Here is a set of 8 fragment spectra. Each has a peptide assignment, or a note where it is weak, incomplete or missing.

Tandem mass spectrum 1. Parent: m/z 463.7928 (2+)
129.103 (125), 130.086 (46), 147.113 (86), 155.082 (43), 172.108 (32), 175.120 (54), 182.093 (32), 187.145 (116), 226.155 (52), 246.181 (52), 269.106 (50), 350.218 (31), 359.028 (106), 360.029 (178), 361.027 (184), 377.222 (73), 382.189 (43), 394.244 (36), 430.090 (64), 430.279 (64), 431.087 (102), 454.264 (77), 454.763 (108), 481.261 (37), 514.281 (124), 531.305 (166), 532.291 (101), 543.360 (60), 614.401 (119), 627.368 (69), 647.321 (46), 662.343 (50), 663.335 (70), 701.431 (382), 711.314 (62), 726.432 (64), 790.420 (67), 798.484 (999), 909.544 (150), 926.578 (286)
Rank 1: KPSALAAIR (prob. 99%)
Formula: C41H75N13O11
Fragment matches: y1 at 175.120 | b2 at 226.155 | y4 at 430.279 | y5 at 543.360 | y6 at 614.401 | y7 at 701.431 | y8 at 798.484 | parent at 926.578

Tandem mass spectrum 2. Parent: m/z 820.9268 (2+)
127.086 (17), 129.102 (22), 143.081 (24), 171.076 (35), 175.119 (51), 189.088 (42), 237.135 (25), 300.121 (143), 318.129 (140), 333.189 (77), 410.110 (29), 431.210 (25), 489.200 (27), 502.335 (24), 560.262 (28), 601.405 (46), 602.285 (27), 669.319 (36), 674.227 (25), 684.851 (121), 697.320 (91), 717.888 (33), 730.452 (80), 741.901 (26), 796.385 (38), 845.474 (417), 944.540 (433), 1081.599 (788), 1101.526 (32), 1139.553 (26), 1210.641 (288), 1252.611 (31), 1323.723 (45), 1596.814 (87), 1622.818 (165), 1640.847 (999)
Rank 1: TSELEHVDEVLTLR (prob. 99%)
Formula: C70H117N19O26
Fragment matches: b2-H2O at 171.076 | y1 at 175.119 | b2 at 189.088 | internal HV at 237.135 | b3-H2O at 300.121 | b3 at 318.129 | b4 at 431.210 | y4 at 502.335 | b5 at 560.262 | y5 at 601.405 | a6 at 669.319 | b6 at 697.320 | y12-H2O++ at 717.888 | y6 at 730.452 | b7 at 796.385 | y7 at 845.474 | y8 at 944.540 | y9 at 1081.599 | y10 at 1210.641 | b11 at 1252.611 | y11 at 1323.723 | parent at 1640.847

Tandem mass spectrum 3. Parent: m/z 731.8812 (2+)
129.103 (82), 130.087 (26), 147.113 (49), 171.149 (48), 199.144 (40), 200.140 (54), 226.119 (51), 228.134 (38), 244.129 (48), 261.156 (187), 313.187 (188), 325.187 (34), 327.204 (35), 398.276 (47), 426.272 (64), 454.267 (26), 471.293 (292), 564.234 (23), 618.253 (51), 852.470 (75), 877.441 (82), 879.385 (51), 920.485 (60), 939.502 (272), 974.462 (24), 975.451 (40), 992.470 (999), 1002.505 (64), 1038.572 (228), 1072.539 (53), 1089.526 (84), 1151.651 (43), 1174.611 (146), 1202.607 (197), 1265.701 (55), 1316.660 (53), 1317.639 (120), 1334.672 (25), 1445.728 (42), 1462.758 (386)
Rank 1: LSIDRYEDPLNK (prob. 90%)
Formula: C64H103N17O22
Fragment matches: y1-H2O at 129.103 | y1-NH3 at 130.087 | y1 at 147.113 | internal LN-CO at 200.140 | internal LN at 228.134 | y2-NH3 at 244.129 | y2 at 261.156 | internal PLN at 325.187 | y4-NH3 at 454.267 | y4 at 471.293 | b7 at 877.441 | b8-H2O at 974.462 | b8-NH3 at 975.451 | b8 at 992.470 | b9 at 1089.526 | a10 at 1174.611 | b10 at 1202.607 | b11 at 1316.660 | parent at 1462.758

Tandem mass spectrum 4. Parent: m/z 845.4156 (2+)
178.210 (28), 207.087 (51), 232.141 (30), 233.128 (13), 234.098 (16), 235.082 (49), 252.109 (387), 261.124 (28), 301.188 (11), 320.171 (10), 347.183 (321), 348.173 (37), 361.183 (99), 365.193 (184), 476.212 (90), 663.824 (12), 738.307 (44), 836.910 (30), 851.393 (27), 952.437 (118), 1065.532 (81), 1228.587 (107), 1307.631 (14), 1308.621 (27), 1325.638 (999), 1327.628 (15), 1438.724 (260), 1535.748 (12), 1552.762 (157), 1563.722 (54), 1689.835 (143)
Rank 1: HNLPYITIFDDEGR (prob. 99%)
Formula: C76H112N20O24
Fragment matches: y2 at 232.141 | internal PY-CO at 233.128 | b2-H2O at 234.098 | b2-NH3 at 235.082 | b2 at 252.109 | internal PY at 261.124 | b3-H2O at 347.183 | y3 at 361.183 | b3 at 365.193 | y4 at 476.212 | y6 at 738.307 | parent-NH3++ at 836.910 | y7 at 851.393 | y8 at 952.437 | y9 at 1065.532 | y10 at 1228.587 | y11-H2O at 1307.631 | y11-NH3 at 1308.621 | y11 at 1325.638 | y12 at 1438.724 | y13-NH3 at 1535.748 | y13 at 1552.762 | parent at 1689.835

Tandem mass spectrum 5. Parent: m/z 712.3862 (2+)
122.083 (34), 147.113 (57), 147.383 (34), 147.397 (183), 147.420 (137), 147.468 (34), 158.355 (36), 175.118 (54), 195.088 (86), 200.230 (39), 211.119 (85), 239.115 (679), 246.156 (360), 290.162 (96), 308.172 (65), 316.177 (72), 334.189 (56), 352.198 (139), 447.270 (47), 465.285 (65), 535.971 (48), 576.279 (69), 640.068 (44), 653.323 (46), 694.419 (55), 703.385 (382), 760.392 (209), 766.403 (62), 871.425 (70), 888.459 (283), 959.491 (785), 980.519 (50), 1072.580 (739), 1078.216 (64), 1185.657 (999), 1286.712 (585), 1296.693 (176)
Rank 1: HTILAQALSQDAR (prob. 99%)
Formula: C60H102N20O20
Fragment matches: y1 at 175.118 | a2 at 211.119 | b2 at 239.115 | y2 at 246.156 | b3-H2O at 334.189 | b3 at 352.198 | b4-H2O at 447.270 | b4 at 465.285 | y5 at 576.279 | parent-H2O++ at 703.385 | y7 at 760.392 | y8-NH3 at 871.425 | y8 at 888.459 | y9 at 959.491 | y10 at 1072.580 | y11 at 1185.657 | y12 at 1286.712

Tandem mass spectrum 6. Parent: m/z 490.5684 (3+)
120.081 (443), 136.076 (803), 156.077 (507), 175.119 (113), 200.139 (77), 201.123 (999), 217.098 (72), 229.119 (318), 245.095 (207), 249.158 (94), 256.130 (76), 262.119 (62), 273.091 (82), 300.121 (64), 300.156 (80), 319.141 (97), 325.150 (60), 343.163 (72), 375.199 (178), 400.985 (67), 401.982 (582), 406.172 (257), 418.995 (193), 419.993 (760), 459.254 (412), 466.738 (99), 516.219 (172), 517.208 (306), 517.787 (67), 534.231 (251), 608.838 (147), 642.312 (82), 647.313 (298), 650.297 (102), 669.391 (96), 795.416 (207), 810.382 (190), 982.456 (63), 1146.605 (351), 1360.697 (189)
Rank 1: DLASTTAYLQSYH (prob. 99%)
Formula: C65H96N16O23
Fragment matches: imm Y at 136.076 | y1 at 156.077 | a2 at 201.123 | b2 at 229.119 | b3 at 300.156 | y2 at 319.141 | y3 at 406.172 | y4-H2O at 516.219 | y4-NH3 at 517.208 | y4 at 534.231 | b7-H2O at 642.312 | y5 at 647.313 | y6 at 810.382 | y8 at 982.456

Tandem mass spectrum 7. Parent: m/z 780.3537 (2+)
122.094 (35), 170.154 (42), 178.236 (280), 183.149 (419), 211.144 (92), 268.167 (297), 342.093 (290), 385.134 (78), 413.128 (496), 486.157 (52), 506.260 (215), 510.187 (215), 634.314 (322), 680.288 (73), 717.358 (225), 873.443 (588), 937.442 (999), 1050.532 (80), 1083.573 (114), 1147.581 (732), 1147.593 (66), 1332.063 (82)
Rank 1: [Gln->pyro-Glu]-QDDAPLGVM[Oxidation]GAGSAGSK (prob. 90%)
Formula: C63H102N18O26S
Fragment matches: internal PL-CO at 183.149 | internal PL at 211.144 | internal PLG at 268.167 | b3 at 342.093 | a4 at 385.134 | b4 at 413.128 | y6 at 506.260 | b5 at 510.187 | y8 at 634.314 | b7 at 680.288 | y9-CH4SO at 717.358 | y11-CH4SO at 873.443 | y11 at 937.442 | y12 at 1050.532 | y13-CH4SO at 1083.573 | y13 at 1147.581

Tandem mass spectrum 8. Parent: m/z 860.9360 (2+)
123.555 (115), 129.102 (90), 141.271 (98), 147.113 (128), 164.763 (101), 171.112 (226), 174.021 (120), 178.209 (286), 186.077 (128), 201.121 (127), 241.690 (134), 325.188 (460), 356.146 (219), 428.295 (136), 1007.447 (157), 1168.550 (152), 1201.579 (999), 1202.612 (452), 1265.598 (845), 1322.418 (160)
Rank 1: AVATLPPEQM[Oxidation]FELMK (prob. 60%); else AVATLPPEQMFELM[Oxidation]K (prob. 25%)
The site of the modification is ambiguous.
Fragment matches, taking the likeliest candidate: y1-H2O at 129.102 | y1 at 147.113 | b2 at 171.112 | b4-H2O at 325.188 | y9 at 1168.550 | b11 at 1201.579 | y10 at 1265.598

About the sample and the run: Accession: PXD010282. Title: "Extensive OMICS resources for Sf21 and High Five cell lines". The study's record names Spodoptera frugiperda and Trichoplusia ni. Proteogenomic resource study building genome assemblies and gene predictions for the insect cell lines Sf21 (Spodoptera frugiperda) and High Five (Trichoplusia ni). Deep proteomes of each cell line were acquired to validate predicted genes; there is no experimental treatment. The digesting enzyme was trypsin. Where isotope peaks gave a fragment's charge, it was converted to its singly charged m/z.